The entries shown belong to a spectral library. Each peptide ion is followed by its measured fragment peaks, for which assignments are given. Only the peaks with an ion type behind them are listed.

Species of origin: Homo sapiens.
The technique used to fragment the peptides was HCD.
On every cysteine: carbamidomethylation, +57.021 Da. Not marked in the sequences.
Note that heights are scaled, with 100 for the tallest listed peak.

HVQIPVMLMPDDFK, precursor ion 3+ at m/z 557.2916
110.072/14 immonium H
120.082/49 immonium F
129.103/32 y_1-18
130.087/6 y_1-17
147.113/11 y_1
169.134/13 int PV-28
183.150/5 int IP-28
197.130/5 int PV
209.141/3 a_2
211.145/3 int IP
213.088/5 int PD
217.138/16 int ML-28
228.135/3 int VQ
237.135/10 b_2
245.133/10 int ML
276.172/5 y_2-18
288.170/14 b_5^2+
294.182/34 y_2
311.148/8 y_5^2+
328.116/38 int PDD
347.183/17 b_3-18
365.195/22 b_3
409.209/15 y_3
450.283/8 a_4
459.157/9 int MPDD
475.184/12 int PDDF
478.280/97 b_4
524.238/7 y_4
603.280/10 y_5-18
621.291/100 y_5
674.402/61 b_6
752.333/39 y_6
777.446/6 a_7
805.443/56 b_7
865.418/22 y_7
918.533/17 b_8
996.457/16 y_8
Confidence in the match: 99%

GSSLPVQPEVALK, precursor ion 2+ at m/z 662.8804
129.103/9 y_1-18
130.087/3 y_1-17
147.114/6 y_1
169.134/11 int PV-28
173.129/5 int SL-28
197.129/9 int PV
201.124/2 int SL
214.083/35 b_3-18
227.103/3 int PE
232.093/12 b_3
260.198/3 y_2
325.188/19 int PVQ
326.173/2 int PEV
327.167/15 b_4-18
331.235/5 y_3
383.728/3 y_7-18^2+
397.211/5 int PEVA
430.304/5 y_4
490.794/28 y_9^2+
510.295/5 int PEVAL
650.353/7 int PVQPEV
656.400/51 y_6
766.450/6 y_7-18
767.435/13 y_7-17
784.461/14 y_7
883.528/9 y_8
980.581/100 y_9
Confidence in the match: 99%

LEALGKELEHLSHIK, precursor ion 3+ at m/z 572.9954
110.072/68 immonium H
129.103/96 y_1-18
130.087/50 y_1-17
147.114/60 y_1
157.134/8 int AL-28
185.130/9 int AL
186.125/22 int GK
201.124/21 int LS
215.140/100 a_2
225.098/14 int SH
225.128/7 b_2-18
243.135/80 b_2
251.151/13 int HL
260.199/16 y_2
314.173/47 b_3
338.186/13 int HLS
484.291/22 y_4
597.377/16 y_5
608.841/10 b_11-17^2+
645.864/38 y_11^2+
734.434/19 y_6
737.924/40 y_13^2+
738.425/51 y_13^2+ 13C
863.479/20 y_7
976.560/12 y_8
Confidence in the match: 99%

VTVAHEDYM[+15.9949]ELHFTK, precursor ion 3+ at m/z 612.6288
110.072/100 immonium H
120.081/42 immonium F
129.103/64 y_1-18
130.087/25 y_1-17
136.076/38 immonium Y
147.113/33 y_1
173.129/82 a_2
183.113/26 b_2-18
201.124/54 b_2
209.104/38 int AH
248.161/25 y_2
249.098/9 int HE-18
251.152/23 int LH
267.110/14 int HE
282.181/13 b_3-18
285.135/33 int HF
308.172/15 int VAH
380.195/10 int ELH
382.137/10 int HED
395.230/52 y_3
398.223/8 int LHF
453.176/14 int AHED
514.274/12 y_4-18
532.292/53 y_4
553.235/7 int YM[+15.9949]EL
645.376/33 y_5
701.331/20 y_11-64^2+
733.322/11 y_11^2+
752.368/11 b_7
774.416/24 y_6
1264.591/24 y_10-64
Confidence in the match: 99%